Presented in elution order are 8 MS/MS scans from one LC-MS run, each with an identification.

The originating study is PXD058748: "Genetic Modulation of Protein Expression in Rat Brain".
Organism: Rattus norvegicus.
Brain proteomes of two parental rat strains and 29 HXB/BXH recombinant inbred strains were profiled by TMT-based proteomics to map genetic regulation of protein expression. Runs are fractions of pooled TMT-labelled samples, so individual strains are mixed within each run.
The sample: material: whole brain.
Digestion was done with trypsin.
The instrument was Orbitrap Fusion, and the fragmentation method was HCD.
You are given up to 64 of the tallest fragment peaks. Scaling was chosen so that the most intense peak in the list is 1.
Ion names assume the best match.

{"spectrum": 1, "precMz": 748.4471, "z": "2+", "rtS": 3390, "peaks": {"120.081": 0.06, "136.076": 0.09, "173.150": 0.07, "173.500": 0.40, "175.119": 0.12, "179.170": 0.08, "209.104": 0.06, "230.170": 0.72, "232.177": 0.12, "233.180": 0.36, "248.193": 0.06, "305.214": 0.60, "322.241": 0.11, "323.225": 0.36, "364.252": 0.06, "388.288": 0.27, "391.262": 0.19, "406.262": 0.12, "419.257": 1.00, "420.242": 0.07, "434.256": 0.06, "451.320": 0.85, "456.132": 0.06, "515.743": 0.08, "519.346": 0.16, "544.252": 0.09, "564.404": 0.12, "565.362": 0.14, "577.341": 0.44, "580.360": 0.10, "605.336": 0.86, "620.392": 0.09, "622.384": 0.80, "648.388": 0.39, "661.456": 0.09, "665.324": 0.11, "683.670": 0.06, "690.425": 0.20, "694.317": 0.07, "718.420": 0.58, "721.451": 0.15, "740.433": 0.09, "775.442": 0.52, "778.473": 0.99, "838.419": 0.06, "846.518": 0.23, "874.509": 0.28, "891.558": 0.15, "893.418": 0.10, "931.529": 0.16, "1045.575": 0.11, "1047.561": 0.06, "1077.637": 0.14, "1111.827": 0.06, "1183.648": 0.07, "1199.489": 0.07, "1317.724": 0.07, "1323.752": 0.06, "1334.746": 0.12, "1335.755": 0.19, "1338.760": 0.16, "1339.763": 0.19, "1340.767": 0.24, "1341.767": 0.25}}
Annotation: 419.257 = b1, 778.473 = y5, 605.336 = b2, 451.320 = y1, 622.384 = y3, 305.214 = whole tag, 718.420 = b3, 775.442 = b4, 577.341 = a2, 874.509 = b5, 846.518 = a5, 690.425 = a3, 391.262 = a1, 931.529 = b6, 891.558 = y6, 721.451 = y4, 565.362 = y2, 1077.637 = y7, 1045.575 = b7
Matches:
#1 [+304.2071]-NWIGVGNK[+304.2071], 99%
Formula: C56[13C]14H112N14[15N]4O17
Calculated mass: 1494.8804 Da

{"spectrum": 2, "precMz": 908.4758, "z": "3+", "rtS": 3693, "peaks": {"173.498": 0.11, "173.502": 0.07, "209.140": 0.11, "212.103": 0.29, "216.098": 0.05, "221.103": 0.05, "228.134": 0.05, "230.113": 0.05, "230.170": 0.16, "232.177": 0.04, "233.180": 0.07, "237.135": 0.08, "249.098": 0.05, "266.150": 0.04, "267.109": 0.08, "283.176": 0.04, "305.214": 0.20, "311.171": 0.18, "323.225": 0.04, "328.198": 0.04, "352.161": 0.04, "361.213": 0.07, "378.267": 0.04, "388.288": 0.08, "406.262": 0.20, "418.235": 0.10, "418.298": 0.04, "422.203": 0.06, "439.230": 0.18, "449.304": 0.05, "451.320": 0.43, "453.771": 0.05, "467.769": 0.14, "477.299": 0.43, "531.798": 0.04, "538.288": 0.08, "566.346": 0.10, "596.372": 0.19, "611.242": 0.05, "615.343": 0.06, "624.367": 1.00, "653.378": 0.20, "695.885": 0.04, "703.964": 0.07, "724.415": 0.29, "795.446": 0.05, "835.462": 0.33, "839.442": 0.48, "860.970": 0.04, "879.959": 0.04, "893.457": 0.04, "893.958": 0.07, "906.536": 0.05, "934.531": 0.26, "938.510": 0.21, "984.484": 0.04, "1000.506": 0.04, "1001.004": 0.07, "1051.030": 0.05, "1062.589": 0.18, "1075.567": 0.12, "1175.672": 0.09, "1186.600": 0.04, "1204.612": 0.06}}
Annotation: 624.367 = b3, 839.442 = y5, 451.320 = y1, 477.299 = b2, 835.462 = b5, 724.415 = y4, 212.103 = internal-PN, 934.531 = b6, 938.510 = y6, 406.262 = b1, 653.378 = y3, 305.214 = whole tag, 596.372 = a3, 1062.589 = b7, 439.230 = internal-PNVQ, 311.171 = internal-PNV, 1075.567 = y7, 209.140 = internal-HV-CO, 566.346 = y2, 1175.672 = b8, 538.288 = y7(2+), 237.135 = internal-HV, 267.109 = internal-EH, 1001.004 = b15(2+)+i, 893.958 = b13(2+)+i, 1204.612 = y8, 249.098 = internal-EH-H2O, 216.098 = internal-NT, 228.134 = internal-VQ, 906.536 = a6, 449.304 = a2, 1000.506 = b15(2+), 352.161 = internal-HVD, 378.267 = a1, 893.457 = b13(2+), 1186.600 = y8-H2O
Matches:
#1 [+304.2071]-TAFPNVQINTEEHVDASDK[+304.2071], 99%
Formula: C106[13C]14H189N27[15N]4O40
Calculated mass: 2722.4059 Da

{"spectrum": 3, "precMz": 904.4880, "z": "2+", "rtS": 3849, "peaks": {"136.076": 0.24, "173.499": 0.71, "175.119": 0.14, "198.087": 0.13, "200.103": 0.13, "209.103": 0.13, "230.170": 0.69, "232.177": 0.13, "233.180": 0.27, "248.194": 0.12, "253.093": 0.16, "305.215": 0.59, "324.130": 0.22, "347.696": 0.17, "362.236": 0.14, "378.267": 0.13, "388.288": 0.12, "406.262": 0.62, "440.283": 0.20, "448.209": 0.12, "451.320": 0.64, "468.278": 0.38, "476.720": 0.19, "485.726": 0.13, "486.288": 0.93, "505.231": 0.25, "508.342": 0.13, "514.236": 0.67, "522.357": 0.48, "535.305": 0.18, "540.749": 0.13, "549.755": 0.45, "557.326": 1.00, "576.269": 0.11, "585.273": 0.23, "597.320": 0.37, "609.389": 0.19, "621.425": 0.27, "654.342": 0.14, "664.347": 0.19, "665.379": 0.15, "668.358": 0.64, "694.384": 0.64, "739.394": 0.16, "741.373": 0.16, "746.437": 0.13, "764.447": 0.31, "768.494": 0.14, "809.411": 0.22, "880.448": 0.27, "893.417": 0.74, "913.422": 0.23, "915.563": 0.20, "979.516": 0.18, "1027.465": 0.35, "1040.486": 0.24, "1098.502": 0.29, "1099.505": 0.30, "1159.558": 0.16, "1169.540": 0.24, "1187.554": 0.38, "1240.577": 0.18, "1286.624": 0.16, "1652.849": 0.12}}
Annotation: 893.417 = b5, 451.320 = y1, 406.262 = b1, 305.215 = whole tag, 522.357 = y2, 1187.554 = b7, 621.425 = y3, 1169.540 = b7-H2O, 1040.486 = b6, 915.563 = y5, 664.347 = b3, 535.305 = b2, 1159.558 = a7, 1286.624 = b8, 768.494 = y4, 378.267 = a1
Matches:
#1 [+304.2071]-TEENDFFVAK[+304.2071], 99%
Formula: C70[13C]14H128N14[15N]4O25
Calculated mass: 1806.9649 Da

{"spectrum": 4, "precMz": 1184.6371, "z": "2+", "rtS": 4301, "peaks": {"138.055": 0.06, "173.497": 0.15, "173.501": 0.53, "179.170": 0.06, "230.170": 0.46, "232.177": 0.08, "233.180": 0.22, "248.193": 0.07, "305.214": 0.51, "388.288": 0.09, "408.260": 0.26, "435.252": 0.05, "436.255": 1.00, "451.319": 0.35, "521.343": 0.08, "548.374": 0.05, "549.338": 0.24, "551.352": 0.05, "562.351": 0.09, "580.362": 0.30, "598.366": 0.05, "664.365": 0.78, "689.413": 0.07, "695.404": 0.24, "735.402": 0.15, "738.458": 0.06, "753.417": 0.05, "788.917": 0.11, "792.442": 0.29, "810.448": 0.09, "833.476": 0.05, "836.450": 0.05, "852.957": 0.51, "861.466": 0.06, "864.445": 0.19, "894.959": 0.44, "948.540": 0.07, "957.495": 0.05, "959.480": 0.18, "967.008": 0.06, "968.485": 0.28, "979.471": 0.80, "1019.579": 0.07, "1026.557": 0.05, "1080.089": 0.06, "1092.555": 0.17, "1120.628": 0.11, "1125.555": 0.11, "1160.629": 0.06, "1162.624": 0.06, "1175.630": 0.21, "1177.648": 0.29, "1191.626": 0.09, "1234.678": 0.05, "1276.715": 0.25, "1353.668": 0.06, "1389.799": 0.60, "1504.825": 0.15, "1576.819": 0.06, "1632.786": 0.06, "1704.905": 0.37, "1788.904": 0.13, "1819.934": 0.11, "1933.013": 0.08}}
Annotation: 436.255 = b1, 979.471 = b6, 664.365 = b3, 1389.799 = y10, 305.214 = whole tag, 852.957 = y13(2+), 894.959 = b14(2+), 1704.905 = y13, 451.319 = y1, 580.362 = y2, 1177.648 = y8, 792.442 = y4, 408.260 = a1, 1276.715 = y9, 549.338 = b2, 695.404 = y10(2+), 1175.630 = parent-H2O(2+), 864.445 = b5, 959.480 = b15(2+), 1092.555 = b7, 735.402 = b4, 1504.825 = y11, 1788.904 = b14, 1120.628 = y7, 788.917 = b12(2+), 1819.934 = y14, 562.351 = y2-H2O, 1191.626 = b8, 1933.013 = y15, 521.343 = a2, 948.540 = y5, 1019.579 = y6, 967.008 = y15(2+), 1576.819 = b12, 1160.629 = y8-NH3, 836.450 = a5
Matches:
#1 [+304.2071]-MLDAEDIVGTARPDEK[+304.2071], 99%
Formula: C89[13C]14H172N22[15N]4O34S
Calculated mass: 2367.2601 Da

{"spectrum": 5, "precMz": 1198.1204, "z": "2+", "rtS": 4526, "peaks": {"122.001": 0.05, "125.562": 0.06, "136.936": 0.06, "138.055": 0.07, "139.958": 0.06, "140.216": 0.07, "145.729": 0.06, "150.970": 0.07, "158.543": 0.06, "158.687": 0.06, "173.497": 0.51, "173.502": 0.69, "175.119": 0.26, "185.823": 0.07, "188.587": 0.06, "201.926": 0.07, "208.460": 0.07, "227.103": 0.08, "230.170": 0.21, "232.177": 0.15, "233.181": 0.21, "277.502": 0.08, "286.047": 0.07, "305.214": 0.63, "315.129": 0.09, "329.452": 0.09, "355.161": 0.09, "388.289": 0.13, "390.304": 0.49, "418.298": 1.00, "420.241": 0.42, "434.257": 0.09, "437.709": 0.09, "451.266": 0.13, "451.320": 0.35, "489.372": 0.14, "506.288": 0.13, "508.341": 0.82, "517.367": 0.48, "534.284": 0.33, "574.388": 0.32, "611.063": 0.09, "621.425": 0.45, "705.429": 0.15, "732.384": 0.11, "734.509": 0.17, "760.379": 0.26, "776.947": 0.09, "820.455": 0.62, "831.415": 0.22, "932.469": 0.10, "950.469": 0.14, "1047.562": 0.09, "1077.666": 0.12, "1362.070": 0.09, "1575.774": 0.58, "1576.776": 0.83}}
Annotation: 418.298 = b1, 1576.776 = y14+i, 305.214 = whole tag, 820.455 = b5, 1575.774 = y14, 390.304 = a1, 517.367 = b2, 574.388 = b3, 175.119 = y1, 705.429 = b4, 950.469 = y8, 489.372 = a2, 451.266 = y3, 315.129 = internal-QGE, 355.161 = internal-PEQ
Matches:
#1 [+304.2071]-LVGMDPEQASIANQGEYIR, 90%
Formula: C97[13C]7H168N26[15N]2O34S
Calculated mass: 2394.2174 Da
Probable second peptide in the scan: [+304.2071]-DNPEATQQMNDLIIGK[+304.2071] (2+), giving 451.320 = y1, 508.341 = y2, 534.284 = b2, 621.425 = y3, 734.509 = y4, 760.379 = b4, 831.415 = b5, 932.469 = b6

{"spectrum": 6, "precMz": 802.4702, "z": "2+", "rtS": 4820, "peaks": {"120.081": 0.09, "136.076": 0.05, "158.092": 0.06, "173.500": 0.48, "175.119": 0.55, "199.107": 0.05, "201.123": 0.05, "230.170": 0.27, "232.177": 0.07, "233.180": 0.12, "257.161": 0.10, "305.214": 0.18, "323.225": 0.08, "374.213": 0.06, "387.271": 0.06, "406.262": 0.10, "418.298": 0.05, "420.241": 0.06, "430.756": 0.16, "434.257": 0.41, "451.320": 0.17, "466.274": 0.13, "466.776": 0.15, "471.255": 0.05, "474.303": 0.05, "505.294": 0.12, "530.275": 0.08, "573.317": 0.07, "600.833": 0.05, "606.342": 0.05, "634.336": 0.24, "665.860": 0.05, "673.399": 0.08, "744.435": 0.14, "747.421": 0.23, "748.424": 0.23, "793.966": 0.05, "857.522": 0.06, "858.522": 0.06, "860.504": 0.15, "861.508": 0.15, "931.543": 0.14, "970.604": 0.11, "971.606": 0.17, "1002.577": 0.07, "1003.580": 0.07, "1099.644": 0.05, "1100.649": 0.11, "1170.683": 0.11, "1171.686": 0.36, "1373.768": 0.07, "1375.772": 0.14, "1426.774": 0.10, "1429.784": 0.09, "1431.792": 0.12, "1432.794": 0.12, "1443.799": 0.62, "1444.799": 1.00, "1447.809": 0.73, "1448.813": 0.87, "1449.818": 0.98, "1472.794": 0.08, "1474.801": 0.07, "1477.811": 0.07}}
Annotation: 175.119 = y1, 434.257 = b1, 634.336 = b3, 747.421 = b4, 305.214 = whole tag, 860.504 = b5, 861.508 = b5+i, 931.543 = b6, 744.435 = y7, 505.294 = b2, 970.604 = y9, 1170.683 = y11, 406.262 = a1, 257.161 = y2-NH3, 673.399 = y6, 1003.580 = b7+i, 1002.577 = b7, 158.092 = y1-NH3, 387.271 = y3, 858.522 = y8+i, 857.522 = y8, 1099.644 = y10, 606.342 = a3, 474.303 = y4
Matches:
#1 [+304.2071]-EAELLAAQSLVR, 99%
Formula: C64[13C]7H123N17[15N]2O22
Calculated mass: 1602.9266 Da

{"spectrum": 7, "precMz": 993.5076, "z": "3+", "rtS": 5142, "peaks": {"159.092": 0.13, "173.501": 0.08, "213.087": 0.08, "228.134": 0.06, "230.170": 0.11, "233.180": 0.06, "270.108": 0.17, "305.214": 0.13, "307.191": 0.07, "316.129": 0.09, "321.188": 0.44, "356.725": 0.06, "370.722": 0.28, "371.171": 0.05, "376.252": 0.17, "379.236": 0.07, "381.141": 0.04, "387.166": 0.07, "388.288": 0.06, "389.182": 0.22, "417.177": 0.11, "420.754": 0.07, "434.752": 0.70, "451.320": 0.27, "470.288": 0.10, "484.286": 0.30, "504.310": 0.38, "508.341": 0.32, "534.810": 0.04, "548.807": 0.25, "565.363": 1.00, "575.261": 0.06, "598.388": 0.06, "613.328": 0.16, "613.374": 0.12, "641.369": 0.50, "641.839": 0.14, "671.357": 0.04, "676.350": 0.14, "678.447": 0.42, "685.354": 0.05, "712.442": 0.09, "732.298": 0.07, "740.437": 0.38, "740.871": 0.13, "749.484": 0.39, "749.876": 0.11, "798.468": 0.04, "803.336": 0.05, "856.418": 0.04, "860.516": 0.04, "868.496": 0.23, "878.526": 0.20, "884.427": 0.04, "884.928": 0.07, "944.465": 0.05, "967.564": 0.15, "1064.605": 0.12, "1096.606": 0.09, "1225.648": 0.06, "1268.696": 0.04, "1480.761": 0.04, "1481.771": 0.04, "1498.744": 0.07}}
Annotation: 565.363 = y3, 434.752 = b5(2+), 641.369 = b3, 321.188 = b3(2+), 678.447 = y4, 749.484 = y5, 740.437 = b4, 504.310 = b2, 508.341 = y2, 484.286 = b6(2+), 370.722 = b4(2+), 451.320 = y1, 548.807 = b7(2+), 868.496 = b5, 878.526 = y6, 270.108 = internal-PDG, 376.252 = b1, 613.328 = b8(2+), 967.564 = b6, 676.350 = b10-H2O(2+), 641.839 = b9(2+), 740.871 = b11-H2O(2+), 159.092 = Imm-W, 305.214 = whole tag, 1064.605 = y7, 613.374 = a3, 749.876 = b11(2+), 417.177 = internal-PDGF, 1096.606 = b7, 712.442 = a4, 316.129 = internal-WE, 213.087 = internal-PD, 1498.744 = b11, 732.298 = internal-PDGFWE, 884.928 = b14(2+)+i, 387.166 = internal-WEA, 1225.648 = b8, 228.134 = internal-VQ, 685.354 = b10(2+), 884.427 = b14(2+), 1268.696 = y9, 860.516 = y6-H2O
Matches:
#1 [+304.2071]-AQHVQVEEGSEPDGFWEALGGK[+304.2071], 99%
Formula: C120[13C]14H202N30[15N]4O42
Calculated mass: 2977.5067 Da

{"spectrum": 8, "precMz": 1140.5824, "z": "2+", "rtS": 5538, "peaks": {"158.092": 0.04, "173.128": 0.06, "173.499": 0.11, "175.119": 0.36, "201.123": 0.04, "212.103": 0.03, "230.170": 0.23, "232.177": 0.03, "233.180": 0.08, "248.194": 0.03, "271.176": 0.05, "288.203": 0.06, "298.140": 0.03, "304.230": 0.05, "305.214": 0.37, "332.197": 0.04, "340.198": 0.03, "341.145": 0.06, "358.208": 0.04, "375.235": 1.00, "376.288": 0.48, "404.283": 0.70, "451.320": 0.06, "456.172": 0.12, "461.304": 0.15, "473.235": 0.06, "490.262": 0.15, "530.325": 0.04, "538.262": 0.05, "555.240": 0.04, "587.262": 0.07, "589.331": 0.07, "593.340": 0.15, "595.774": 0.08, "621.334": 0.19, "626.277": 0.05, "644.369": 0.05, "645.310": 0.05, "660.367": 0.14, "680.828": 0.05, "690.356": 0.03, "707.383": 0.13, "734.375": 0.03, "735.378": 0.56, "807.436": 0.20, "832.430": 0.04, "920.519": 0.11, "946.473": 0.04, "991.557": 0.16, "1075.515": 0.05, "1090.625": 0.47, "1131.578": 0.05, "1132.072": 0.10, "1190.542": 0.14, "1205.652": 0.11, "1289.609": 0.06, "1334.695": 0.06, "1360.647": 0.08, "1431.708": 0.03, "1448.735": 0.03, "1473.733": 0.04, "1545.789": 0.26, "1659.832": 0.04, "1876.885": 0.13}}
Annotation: 375.235 = y3, 404.283 = b1, 735.378 = b4, 376.288 = a1, 1090.625 = y10, 305.214 = whole tag, 175.119 = y1, 1545.789 = y14, 807.436 = y7, 621.334 = b3, 991.557 = y9, 593.340 = a3, 461.304 = b2, 490.262 = y4, 1190.542 = b8, 660.367 = y6, 707.383 = a4, 1876.885 = y17, 456.172 = internal-PNED, 1205.652 = y11, 920.519 = y8, 1132.072 = parent-NH3(2+), 1360.647 = b10, 589.331 = y5, 341.145 = internal-PNE, 1289.609 = b9, 173.128 = internal-SL-CO, 1334.695 = y12, 288.203 = y2, 473.235 = y4-NH3, 1075.515 = b7, 626.277 = internal-PNEDVA, 271.176 = y2-NH3, 1131.578 = parent-H2O(2+), 158.092 = y1-NH3, 201.123 = internal-SL, 358.208 = y3-NH3, 946.473 = b6, 1473.733 = b11, 832.430 = b5, 332.197 = internal-AIF, 555.240 = internal-PNEDV, 1659.832 = y15, 212.103 = internal-NP, 1448.735 = y13, 1431.708 = y13-NH3
Matches:
#1 [+304.2071]-VGC[+57.0215]NPNEDVAIFAVDSLR, 99%
Formula: C92[13C]7H159N25[15N]2O32S
Calculated mass: 2279.1541 Da